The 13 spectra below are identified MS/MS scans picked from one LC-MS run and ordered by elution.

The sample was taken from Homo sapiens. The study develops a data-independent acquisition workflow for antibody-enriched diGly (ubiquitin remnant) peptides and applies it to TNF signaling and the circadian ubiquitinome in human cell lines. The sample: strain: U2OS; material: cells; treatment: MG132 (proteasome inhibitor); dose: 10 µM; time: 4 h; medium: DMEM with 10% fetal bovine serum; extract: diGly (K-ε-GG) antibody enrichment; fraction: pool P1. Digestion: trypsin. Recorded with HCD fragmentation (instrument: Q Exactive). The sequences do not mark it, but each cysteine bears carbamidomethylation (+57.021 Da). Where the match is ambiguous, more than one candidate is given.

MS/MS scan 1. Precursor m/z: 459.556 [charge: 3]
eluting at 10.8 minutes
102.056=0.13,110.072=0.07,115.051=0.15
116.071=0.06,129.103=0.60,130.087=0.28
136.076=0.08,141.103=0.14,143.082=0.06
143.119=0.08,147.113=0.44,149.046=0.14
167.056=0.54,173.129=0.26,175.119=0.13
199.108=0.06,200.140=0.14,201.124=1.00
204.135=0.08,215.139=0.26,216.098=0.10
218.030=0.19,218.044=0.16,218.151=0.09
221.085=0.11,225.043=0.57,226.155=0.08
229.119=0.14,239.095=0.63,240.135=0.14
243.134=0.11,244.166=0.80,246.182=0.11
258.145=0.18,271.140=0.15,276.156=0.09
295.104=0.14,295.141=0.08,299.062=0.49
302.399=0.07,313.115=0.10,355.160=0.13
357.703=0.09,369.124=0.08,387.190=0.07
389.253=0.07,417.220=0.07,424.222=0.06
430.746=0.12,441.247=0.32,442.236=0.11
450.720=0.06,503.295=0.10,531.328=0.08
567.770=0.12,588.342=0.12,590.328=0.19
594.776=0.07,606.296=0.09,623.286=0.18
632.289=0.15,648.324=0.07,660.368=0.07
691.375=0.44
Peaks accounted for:
y1	147.113
y2	276.156
y5	648.324
y8^2+	567.770
y9^2+	632.289
b2	243.134
y1-18	129.103
y1-17	130.087
y2-18	258.145
y3-18	387.190
y9-18^2+	623.286
a2	215.139
imm. E	102.056
Leading candidate: IEDEK(+114.04)KDEEK
Confidence: 0.90
Other candidates: IEDEKK(+114.04)DEEK, 0.05
Localization is not certain.
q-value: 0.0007
Protein: Nucleosome assembly protein 1-like 1 (NAP1L1, P55209)

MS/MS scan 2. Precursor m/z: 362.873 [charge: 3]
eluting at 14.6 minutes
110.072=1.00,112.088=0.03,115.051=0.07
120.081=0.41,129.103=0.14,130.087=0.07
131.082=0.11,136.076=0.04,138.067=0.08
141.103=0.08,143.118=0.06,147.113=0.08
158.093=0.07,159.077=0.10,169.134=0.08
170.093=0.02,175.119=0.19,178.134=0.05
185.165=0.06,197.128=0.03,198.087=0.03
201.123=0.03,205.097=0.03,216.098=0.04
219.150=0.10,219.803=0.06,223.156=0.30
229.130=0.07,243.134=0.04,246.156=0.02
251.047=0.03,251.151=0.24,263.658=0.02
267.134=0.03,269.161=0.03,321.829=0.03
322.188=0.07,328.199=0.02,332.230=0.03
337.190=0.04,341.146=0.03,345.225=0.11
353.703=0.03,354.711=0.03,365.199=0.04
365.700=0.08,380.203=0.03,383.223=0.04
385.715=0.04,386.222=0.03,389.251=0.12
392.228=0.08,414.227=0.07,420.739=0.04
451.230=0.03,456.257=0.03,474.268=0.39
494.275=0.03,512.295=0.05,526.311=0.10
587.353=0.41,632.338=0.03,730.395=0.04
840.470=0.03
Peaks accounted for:
y1	147.113
y2	389.251
y3	526.311
y3^2+	263.658
y6^2+	392.228
y7	840.470
y7^2+	420.739
y8^2+	494.275
y1-18	129.103
y1-17	130.087
y5-18^2+	354.711
y6-18^2+	383.223
a2	219.150
int GGT-18	198.087
int GGT	216.098
imm. H	110.072
imm. F	120.081
Leading candidate: VFGGTVHK(+114.04)K
Confidence: 0.99
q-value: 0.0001
Protein: GMP synthase [glutamine-hydrolyzing] (GMPS, P49915)

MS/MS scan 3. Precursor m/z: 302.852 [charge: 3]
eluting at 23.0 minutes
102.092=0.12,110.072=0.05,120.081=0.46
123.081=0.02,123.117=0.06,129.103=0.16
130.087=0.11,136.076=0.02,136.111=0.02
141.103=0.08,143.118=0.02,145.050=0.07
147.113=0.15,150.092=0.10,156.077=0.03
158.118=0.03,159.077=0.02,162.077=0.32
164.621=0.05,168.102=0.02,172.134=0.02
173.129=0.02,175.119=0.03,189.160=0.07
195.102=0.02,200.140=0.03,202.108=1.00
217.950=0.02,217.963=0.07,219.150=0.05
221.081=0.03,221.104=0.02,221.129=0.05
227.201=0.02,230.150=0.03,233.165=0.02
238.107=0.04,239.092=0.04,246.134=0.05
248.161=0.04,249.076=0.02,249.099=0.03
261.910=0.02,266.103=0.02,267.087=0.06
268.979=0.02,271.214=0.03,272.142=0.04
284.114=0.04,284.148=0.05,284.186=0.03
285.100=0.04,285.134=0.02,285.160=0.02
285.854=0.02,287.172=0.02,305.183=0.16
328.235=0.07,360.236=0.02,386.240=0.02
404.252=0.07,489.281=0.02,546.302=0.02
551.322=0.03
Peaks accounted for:
y1	147.113
y2	248.161
y3	305.183
y4	404.252
y5	551.322
y1-18	129.103
y1-17	130.087
y2-18	230.150
y3-18	287.172
y4-18	386.240
a2	328.235
imm. F	120.081
Leading candidate: K(+114.04)IFVGTK
Confidence: 0.99
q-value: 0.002
Protein: Small ribosomal subunit protein eS4, X isoform (RPS4X, P62701)

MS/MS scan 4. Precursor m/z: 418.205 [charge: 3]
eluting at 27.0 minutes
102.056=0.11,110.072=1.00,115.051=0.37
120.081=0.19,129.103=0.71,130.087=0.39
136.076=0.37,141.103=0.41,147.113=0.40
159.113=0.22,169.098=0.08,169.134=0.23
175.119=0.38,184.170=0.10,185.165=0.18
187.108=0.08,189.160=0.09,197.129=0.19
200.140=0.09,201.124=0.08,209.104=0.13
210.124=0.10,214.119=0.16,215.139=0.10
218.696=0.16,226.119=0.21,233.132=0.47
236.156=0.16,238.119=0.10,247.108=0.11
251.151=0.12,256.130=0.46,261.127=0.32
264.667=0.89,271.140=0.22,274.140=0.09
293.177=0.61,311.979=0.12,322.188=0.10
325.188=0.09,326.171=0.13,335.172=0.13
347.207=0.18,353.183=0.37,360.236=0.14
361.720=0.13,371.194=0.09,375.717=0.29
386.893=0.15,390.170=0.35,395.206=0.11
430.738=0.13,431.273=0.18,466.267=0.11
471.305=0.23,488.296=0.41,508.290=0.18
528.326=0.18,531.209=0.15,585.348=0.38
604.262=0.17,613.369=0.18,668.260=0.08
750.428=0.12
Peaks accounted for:
y1	175.119
y3	488.296
y4	585.348
y4^2+	293.177
b2	261.127
b3	390.170
b5	668.260
b2-64	197.129
b3-64	326.171
b5-64	604.262
a2	233.132
imm. E	102.056
imm. Y	136.076
Leading candidate: M(+15.99)LEYDPAK(+114.04)R
Confidence: 0.99
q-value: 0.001
Protein: Dual specificity protein kinase CLK1 (CLK1, P49759)

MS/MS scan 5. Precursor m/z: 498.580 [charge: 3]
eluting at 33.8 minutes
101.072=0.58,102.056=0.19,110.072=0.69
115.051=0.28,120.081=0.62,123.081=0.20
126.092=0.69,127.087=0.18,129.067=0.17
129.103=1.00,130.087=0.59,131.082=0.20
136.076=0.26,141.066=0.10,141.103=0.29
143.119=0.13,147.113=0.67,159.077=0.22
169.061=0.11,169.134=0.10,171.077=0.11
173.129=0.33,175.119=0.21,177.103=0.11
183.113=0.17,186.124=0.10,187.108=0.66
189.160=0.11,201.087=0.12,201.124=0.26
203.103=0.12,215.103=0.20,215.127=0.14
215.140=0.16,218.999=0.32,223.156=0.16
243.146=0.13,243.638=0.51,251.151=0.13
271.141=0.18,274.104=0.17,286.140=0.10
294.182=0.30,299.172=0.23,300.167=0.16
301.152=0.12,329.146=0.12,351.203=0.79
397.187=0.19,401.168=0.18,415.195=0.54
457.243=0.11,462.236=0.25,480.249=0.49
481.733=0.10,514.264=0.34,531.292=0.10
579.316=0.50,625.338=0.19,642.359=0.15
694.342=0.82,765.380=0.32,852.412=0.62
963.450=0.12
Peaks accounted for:
y1	147.113
y2	294.182
y3	351.203
y4	480.249
y5	579.316
y6	694.342
y7	765.380
y8	852.412
b2	300.167
b3	415.195
b4	514.264
y1-18	129.103
y1-17	130.087
y4-18	462.236
y9-17	963.450
y9-18^2+	481.733
b3-18	397.187
int SA-28	131.082
int SA-18	141.066
int SA	159.077
int DV-28	187.108
int DV	215.103
int SAD	274.104
int ADV	286.140
int DVEG	401.168
int K(+114.04)DV	457.243
imm. Q	101.072
imm. E	102.056
imm. F	120.081
Leading candidate: GK(+114.04)DVQSADVEGFK
Confidence: 0.99
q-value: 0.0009
Protein: Tubulin delta chain (TUBD1, Q9UJT1)

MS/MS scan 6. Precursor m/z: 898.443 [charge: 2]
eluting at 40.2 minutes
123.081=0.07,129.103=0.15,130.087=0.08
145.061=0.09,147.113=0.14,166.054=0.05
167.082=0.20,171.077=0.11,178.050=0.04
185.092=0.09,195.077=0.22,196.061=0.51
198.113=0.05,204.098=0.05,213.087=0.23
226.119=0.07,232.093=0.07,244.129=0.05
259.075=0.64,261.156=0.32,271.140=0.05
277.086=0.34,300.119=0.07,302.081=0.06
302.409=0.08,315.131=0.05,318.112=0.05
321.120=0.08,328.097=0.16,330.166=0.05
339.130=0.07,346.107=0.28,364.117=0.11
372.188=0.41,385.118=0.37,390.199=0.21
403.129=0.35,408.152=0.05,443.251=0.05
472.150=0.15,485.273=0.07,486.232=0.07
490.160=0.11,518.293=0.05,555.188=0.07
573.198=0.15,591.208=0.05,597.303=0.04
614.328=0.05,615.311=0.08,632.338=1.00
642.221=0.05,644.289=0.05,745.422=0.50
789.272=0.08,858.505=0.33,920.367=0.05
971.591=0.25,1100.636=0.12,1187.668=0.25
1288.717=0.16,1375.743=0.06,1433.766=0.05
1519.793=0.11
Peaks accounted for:
y1	147.113
y2	261.156
y3	390.199
y4	632.338
y5	745.422
y6	858.505
y7	971.591
y8	1100.636
y9	1187.668
y10	1288.717
y11	1375.743
y13	1519.793
b2	277.086
b3	364.117
y1-18	129.103
y1-17	130.087
y2-17	244.129
y3-18	372.188
y4-18	614.328
y4-17	615.311
b2-64	213.087
b2-18	259.075
b3-64	300.119
b3-18	346.107
b4-18	403.129
b5-18	490.160
b6-18	591.208
b9-18	920.367
int SG	145.061
int SGS	232.093
int SEL	330.166
int SELL	443.251
int IK(+114.04)E	485.273
int K(+114.04)EN	486.232
Leading candidate: EM(+15.99)SGSTSELLIK(+114.04)ENK
Confidence: 0.99
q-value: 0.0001
Protein: E3 ubiquitin-protein ligase RAD18 (RAD18, Q9NS91)

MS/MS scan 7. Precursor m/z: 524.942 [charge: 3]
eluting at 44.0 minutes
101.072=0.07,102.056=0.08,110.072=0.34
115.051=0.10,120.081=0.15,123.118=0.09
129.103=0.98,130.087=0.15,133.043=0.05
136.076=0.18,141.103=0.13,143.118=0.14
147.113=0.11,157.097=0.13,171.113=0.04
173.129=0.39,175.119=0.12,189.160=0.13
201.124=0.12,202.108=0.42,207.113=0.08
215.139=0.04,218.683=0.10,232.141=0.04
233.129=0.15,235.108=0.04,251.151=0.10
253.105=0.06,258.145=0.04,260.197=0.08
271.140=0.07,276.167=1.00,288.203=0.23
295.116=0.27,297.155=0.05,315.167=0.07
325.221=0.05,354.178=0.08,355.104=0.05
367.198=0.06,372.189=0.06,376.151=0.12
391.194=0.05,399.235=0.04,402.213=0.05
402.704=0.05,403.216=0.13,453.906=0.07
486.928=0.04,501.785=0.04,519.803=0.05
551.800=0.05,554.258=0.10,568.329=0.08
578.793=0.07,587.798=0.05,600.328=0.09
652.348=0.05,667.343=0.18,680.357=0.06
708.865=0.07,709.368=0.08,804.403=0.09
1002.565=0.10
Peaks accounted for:
y1	175.119
y2	276.167
y3	391.194
y4	554.258
y5	667.343
y6	804.403
y6^2+	402.704
y9^2+	587.798
y10^2+	708.865
b2	157.097
b3	399.235
y9-18^2+	578.793
a2	129.103
int LH	251.151
int K(+114.04)E-18	354.178
int K(+114.04)E	372.189
imm. Q	101.072
imm. E	102.056
imm. H	110.072
imm. Y	136.076
y10^2+ M+1	709.368
Leading candidate: GVK(+114.04)EQLHLYDTR
Confidence: 0.99
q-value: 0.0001
Protein: NF-kappa-B inhibitor-interacting Ras-like protein 1 (NKIRAS1, Q9NYS0)

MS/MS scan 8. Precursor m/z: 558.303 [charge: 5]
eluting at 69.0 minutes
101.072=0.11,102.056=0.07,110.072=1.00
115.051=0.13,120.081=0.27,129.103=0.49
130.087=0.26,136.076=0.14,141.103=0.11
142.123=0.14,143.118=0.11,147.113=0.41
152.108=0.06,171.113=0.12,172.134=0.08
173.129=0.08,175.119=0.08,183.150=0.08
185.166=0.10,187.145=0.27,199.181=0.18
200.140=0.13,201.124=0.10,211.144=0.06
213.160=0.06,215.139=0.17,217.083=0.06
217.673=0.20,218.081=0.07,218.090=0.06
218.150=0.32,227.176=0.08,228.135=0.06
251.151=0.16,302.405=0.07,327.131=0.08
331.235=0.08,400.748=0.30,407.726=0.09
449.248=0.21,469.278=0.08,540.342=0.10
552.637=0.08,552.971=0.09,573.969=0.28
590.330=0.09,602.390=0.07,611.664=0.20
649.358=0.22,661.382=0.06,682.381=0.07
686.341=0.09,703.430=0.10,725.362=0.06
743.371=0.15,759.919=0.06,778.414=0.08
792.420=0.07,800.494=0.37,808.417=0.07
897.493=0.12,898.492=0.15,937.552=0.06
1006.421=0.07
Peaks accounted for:
y1	147.113
y2	218.150
y3	331.235
y6	602.390
y7	703.430
y8	800.494
y8^2+	400.748
y9	937.552
y9^2+	469.278
y15^3+	573.969
y16^3+	611.664
y17^3+	649.358
y18^3+	682.381
b2	215.139
b6	743.371
y1-18	129.103
y1-17	130.087
y2-18	200.140
y2-17	201.124
b6-18	725.362
a2	187.145
int VL-28	185.166
int LL-28	199.181
int VL	213.160
int LL	227.176
int LH	251.151
imm. Q	101.072
imm. E	102.056
imm. H	110.072
Leading candidate: LTK(+114.04)DGNVLLHEM(+15.99)QIQHPTASLIAK
Confidence: 0.99
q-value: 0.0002
Protein: T-complex protein 1 subunit zeta (CCT6A, P40227)

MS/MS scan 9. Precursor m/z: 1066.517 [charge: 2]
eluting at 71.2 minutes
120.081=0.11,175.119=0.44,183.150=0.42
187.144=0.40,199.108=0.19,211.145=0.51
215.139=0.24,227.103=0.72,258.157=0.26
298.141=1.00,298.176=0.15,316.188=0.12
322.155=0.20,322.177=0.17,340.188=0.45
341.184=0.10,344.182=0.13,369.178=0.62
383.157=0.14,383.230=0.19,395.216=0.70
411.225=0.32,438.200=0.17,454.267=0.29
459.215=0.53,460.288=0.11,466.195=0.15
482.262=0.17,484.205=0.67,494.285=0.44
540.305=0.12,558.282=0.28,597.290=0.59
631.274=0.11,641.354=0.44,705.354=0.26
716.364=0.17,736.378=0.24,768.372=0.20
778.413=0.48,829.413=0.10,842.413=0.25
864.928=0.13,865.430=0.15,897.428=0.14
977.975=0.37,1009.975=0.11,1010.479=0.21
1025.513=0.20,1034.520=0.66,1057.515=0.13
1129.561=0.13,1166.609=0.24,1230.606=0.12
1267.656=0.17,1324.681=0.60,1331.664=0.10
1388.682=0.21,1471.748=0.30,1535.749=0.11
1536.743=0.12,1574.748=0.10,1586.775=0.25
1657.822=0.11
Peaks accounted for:
y1	175.119
y2	322.155
y3	459.215
y4	558.282
y5	705.354
y6	842.413
y9	1129.561
y10	1230.606
y11	1331.664
y12	1388.682
y13	1535.749
y13^2+	768.372
y18^2+	1009.975
b2	211.145
b3	340.188
b4	411.225
b5	482.262
b6	597.290
b15	1574.748
y2-64	258.157
y3-64	395.216
y4-64	494.285
y5-64	641.354
y6-64	778.413
y10-64	1166.609
y11-64	1267.656
y12-64	1324.681
y13-64	1471.748
y13-64^2+	736.378
y14-64	1586.775
y15-64	1657.822
y18-64^2+	977.975
b3-18	322.177
a2	183.150
a4	383.230
a5	454.267
precursor-64^2+	1034.520
precursor-18^2+	1057.515
int PEA	298.141
int PEAA	369.178
int PEAAD	484.205
int PEAADF	631.274
imm. F	120.081
y18^2+ M+1	1010.479
y13 M+1	1536.743
Leading candidate: LPEAADFGTTSSLHFVHM(+15.99)R
Confidence: 0.99
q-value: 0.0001
Protein: G-rich sequence factor 1 (GRSF1, Q12849)

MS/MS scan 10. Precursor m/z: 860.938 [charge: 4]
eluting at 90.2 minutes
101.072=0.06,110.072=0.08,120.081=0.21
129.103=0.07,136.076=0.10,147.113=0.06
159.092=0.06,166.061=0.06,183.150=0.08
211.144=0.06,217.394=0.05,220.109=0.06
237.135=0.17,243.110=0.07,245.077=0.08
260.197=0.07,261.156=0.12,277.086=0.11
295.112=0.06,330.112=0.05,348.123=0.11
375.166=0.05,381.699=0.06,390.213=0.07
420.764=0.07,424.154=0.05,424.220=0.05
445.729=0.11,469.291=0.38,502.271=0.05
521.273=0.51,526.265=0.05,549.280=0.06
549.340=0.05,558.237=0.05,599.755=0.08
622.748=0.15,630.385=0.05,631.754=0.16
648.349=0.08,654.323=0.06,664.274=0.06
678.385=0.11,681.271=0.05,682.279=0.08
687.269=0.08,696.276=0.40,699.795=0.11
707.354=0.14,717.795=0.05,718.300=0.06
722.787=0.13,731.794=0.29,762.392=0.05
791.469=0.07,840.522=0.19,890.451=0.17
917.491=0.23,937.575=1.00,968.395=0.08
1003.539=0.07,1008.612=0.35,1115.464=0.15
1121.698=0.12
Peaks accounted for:
y1	147.113
y2	261.156
y3	424.220
y4	521.273
y5	707.354
y7	917.491
b2	237.135
b6	549.280
b7	648.349
b8	762.392
b8^2+	381.699
b9	890.451
b9^2+	445.729
b10	1003.539
b10^2+	502.271
y1-18	129.103
int PYN	375.166
int GPEK(+114.04)	526.265
imm. Q	101.072
imm. H	110.072
imm. F	120.081
imm. Y	136.076
imm. W	159.092
Leading candidate: VHPGGTVNQILDEFYGPEK(+114.04)SLQPIWPYNK
Confidence: 0.90
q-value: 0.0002
Protein: Intermembrane lipid transfer protein VPS13B (VPS13B, Q7Z7G8)

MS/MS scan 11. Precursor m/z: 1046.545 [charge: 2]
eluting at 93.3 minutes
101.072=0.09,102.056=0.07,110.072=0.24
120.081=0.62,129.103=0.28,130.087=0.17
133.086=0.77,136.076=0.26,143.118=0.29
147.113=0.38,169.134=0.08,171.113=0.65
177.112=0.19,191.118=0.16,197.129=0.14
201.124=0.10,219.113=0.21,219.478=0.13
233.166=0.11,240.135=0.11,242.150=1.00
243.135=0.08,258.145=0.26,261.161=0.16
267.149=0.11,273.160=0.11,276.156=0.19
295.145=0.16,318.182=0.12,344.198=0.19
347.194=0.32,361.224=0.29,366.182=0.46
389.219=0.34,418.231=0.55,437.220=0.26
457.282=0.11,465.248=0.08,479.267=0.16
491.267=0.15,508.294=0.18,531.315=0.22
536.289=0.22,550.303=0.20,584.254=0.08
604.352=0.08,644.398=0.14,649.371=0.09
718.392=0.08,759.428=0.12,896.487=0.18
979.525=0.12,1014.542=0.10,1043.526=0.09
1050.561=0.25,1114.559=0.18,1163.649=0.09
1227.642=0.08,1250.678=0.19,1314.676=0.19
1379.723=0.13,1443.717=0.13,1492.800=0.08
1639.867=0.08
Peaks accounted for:
y1	147.113
y2	276.156
y3	347.194
y4	418.231
y5	531.315
y6	644.398
y7	759.428
y8	896.487
y9	1043.526
y10	1114.559
y11	1227.642
y12	1314.676
y13	1443.717
b2	171.113
b3	242.150
b4	389.219
b5	536.289
b6	649.371
y1-18	129.103
y1-17	130.087
y2-18	258.145
y9-64	979.525
y10-64	1050.561
y11-64	1163.649
y12-64	1250.678
y13-64	1379.723
y14-64	1492.800
y15-64	1639.867
a2	143.118
a4	361.224
a5	508.294
precursor-64^2+	1014.542
int AF-28	191.118
int SI	201.124
int AF	219.113
int FL-28	233.166
int LE	243.135
int FL	261.161
int FF-28	267.149
int FF	295.145
int VAF	318.182
int AFF	366.182
int VAFF	465.248
int AFFL	479.267
imm. E	102.056
imm. H	110.072
imm. F	120.081
Leading candidate: AVAFFLESIAM(+15.99)HDIIAAEK
Confidence: 0.99
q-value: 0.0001
Protein: DNA-dependent protein kinase catalytic subunit (PRKDC, P78527)

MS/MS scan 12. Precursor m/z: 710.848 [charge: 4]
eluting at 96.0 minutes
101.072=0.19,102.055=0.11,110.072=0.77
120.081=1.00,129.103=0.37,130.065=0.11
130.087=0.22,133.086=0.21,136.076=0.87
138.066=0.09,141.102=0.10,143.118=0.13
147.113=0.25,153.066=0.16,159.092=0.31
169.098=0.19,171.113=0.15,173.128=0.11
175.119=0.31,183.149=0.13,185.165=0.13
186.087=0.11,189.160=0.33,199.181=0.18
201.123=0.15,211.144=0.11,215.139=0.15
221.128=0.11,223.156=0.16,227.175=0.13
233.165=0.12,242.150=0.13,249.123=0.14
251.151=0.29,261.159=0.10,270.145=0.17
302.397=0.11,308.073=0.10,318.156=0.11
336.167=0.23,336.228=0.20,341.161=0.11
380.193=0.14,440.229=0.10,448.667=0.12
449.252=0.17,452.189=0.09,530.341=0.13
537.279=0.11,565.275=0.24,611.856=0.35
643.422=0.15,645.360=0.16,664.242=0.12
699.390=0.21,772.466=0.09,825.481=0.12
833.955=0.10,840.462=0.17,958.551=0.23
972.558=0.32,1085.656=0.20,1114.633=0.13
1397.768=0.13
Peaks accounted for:
y1	175.119
y3	530.341
y4	643.422
y5	772.466
y6	958.551
y8	1114.633
y10	1397.768
y10^2+	699.390
y13^2+	833.955
b2	308.073
b5	664.242
int PAT	270.145
int PWG	341.161
int PWGV	440.229
imm. Q	101.072
imm. E	102.055
imm. Y	136.076
imm. W	159.092
Leading candidate: M(+15.99)CLDQYSM(+15.99)LPATPWGVWEIIK(+114.04)R
Confidence: 0.90
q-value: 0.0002
Protein: Bifunctional methylenetetrahydrofolate dehydrogenase/cyclohydrolase, mitochondrial (MTHFD2, P13995)

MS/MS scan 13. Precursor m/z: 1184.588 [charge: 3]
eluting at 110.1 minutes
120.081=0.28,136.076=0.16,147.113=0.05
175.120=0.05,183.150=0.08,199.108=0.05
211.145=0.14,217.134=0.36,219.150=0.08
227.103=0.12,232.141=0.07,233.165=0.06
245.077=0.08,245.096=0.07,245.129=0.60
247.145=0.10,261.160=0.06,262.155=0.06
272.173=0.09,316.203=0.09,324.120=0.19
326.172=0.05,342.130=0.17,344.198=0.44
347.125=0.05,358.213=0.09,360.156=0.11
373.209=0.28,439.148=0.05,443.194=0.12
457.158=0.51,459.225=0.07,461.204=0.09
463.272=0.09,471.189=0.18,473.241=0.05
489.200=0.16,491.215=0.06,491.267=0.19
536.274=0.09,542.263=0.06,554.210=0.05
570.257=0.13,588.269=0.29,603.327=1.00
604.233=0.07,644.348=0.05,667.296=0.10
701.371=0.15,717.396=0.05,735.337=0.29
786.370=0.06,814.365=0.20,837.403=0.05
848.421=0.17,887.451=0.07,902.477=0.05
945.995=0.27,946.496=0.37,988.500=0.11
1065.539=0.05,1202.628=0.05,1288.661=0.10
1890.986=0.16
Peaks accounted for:
y1	175.120
y2	272.173
y5	603.327
y8	902.477
y9	1065.539
y15	1890.986
y15^2+	945.995
b2	245.077
b3	342.130
b4	489.200
b5	588.269
b6	735.337
b7	848.421
y4-17^2+	245.129
b3-18	324.120
b4-18	471.189
b5-18	570.257
a4	461.204
int IP-28	183.150
int PE-28	199.108
int IP	211.145
int FV-28	219.150
int PE	227.103
int FI-28	233.165
int FV	247.145
int FI	261.160
int DPL	326.172
int PFV	344.198
int FIP	358.213
int DPF	360.156
int PEDD	457.158
int DPFV	459.225
int DPLF	473.241
int PFVF	491.267
int PEDDP	554.210
int PEDDPL	667.296
imm. F	120.081
imm. Y	136.076
y15^2+ M+1	946.496
Leading candidate: EDPFVFIPEDDPLFPPIEK(+114.04)FYALDPSFPR
Confidence: 0.90
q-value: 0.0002
Protein: RNA cytosine C(5)-methyltransferase NSUN2 (NSUN2, Q08J23)
Likely interfering peptide: DLGDGVYGFEYYPM(+15.99)VPGTYIVTITWGGQNIGR [z=3] - y2 232.141, y6 644.348, y7 701.371, y8 887.451, y9 988.500, y11 1202.628